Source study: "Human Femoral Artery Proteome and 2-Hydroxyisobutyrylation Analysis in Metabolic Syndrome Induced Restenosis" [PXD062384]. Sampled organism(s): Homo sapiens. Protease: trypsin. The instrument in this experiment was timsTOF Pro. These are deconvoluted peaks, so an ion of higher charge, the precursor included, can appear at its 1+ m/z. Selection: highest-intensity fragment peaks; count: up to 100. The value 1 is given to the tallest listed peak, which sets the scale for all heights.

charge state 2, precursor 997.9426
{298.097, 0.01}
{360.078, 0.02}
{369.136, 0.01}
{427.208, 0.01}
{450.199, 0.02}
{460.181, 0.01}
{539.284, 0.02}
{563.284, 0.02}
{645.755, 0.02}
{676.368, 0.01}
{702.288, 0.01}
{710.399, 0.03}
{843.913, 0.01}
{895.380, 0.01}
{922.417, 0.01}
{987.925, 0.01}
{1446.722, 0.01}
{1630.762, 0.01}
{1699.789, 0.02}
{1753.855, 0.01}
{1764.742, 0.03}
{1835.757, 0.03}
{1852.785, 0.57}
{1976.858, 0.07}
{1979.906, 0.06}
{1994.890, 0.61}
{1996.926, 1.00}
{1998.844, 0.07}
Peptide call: unidentified